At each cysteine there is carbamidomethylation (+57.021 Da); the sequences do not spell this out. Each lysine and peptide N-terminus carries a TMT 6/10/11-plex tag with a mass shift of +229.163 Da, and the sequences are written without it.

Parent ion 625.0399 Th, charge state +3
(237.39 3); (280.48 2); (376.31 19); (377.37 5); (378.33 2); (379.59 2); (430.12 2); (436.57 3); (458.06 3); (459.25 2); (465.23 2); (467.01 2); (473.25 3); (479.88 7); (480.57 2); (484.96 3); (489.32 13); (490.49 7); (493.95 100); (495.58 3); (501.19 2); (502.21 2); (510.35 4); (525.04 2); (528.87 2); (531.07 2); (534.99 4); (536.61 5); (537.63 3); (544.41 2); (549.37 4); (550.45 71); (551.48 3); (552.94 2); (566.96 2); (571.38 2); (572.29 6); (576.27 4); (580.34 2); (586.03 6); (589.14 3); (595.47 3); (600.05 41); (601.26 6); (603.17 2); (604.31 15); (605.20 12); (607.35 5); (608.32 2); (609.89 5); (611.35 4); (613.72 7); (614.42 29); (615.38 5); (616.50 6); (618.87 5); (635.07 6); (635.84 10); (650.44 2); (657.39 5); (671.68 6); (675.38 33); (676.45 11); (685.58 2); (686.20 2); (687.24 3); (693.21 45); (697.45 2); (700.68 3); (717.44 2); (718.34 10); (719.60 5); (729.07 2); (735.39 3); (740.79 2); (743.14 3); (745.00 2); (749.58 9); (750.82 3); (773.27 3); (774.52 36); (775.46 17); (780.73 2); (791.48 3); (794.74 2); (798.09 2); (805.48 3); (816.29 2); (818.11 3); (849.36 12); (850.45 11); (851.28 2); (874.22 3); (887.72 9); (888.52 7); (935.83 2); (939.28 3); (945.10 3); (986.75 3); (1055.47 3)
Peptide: DLLFMHIVADLK (99%)
Modified residues: only the fixed ones
Calculated monoisotopic mass: 1872.0949 Da
Bonds covered: 8 of 11
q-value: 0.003
Species: Paratrimastix pyriformis
Observed mass: 1872.098 Da
Residues whose order the peaks leave open: D1-F4
What each peak is: 376.31 y1 | 377.37 y1 M+1 | 489.32 y2 | 493.95 b6²⁺ | 550.45 b7²⁺ | 600.05 b8²⁺ | 604.31 y3 | 635.84 b9²⁺ | 675.38 y4 | 676.45 y4 M+1 | 693.21 b10²⁺ | 718.34 b4 | 749.58 b11²⁺ | 774.52 y5 | 775.46 y5 M+1 | 849.36 b5 | 887.72 y6

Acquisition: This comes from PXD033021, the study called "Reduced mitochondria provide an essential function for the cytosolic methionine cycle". Sample organism: Paratrimastix pyriformis. Sample conditions: material: cells; tmt channels: differential centrifugation subcellular fractions (LOPIT). Protein cleavage by trypsin. Instrument used: Orbitrap Fusion. Fragmentation used: CID. Low-resolution MS/MS; allow 0.5 m/z on fragment masses.